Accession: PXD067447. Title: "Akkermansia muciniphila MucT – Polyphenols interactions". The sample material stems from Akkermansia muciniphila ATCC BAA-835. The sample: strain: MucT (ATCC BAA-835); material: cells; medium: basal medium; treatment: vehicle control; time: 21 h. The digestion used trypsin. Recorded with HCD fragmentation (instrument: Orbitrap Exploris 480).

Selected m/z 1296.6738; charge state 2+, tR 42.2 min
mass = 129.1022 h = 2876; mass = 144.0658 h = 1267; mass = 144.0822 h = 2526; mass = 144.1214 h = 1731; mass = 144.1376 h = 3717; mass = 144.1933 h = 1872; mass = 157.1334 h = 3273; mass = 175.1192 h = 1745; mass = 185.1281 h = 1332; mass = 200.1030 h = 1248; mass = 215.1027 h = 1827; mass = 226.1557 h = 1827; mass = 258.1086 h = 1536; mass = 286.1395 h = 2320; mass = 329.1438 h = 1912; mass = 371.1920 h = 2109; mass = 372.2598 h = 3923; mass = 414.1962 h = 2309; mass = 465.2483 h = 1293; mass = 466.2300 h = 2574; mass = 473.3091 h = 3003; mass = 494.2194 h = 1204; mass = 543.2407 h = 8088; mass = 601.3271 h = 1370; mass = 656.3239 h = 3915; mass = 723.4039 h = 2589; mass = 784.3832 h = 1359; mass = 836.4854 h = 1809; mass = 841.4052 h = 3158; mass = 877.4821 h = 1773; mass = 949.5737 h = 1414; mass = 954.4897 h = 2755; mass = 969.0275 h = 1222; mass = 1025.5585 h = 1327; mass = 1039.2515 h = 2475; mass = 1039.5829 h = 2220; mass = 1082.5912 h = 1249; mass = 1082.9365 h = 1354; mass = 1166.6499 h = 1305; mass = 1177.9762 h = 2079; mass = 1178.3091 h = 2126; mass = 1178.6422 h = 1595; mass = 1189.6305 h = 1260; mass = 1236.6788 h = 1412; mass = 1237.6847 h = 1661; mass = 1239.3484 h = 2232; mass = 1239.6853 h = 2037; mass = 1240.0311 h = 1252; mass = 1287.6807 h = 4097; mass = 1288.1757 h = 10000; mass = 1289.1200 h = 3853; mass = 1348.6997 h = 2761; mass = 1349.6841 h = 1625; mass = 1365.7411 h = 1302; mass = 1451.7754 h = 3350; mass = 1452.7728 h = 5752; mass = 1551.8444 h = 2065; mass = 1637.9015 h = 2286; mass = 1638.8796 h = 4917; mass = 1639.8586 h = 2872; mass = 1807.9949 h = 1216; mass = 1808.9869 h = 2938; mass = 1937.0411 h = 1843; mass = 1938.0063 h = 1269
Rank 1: DVAQEIQGLSVSQ(+0.98)ATDILSYTPKK - 75%
Neutral mass: 2591.333 Da
Interpreted peaks: 129.10 [y1-H2O]; 200.10 [internal AQ]; 215.10 [b2]; 226.16 [internal PK]; 258.11 [internal QE]; 286.14 [b3]; 329.14 [internal AQE]; 371.19 [internal QEI]; 372.26 [y3]; 414.20 [b4]; 473.31 [y4]; 543.24 [b5]; 656.32 [b6]; 723.40 [y6]; 784.38 [b7]; 836.49 [y7]; 841.41 [b8]; 949.57 [y8]; 954.49 [b9]; 969.03 [y18^2+]; 1025.56 [y19^2+]; 1189.63 [y22^2+]; 1236.68 [y11]; 1237.68 [y11 iso1]; 1287.68 [parent-H2O^2+]; 1288.18 [parent-NH3^2+]; 1348.70 [y12-NH3]; 1365.74 [y12]; 1452.77 [y13]; 1551.84 [y14]; 1638.88 [y15]; 1808.99 [y17]; 1937.04 [y18]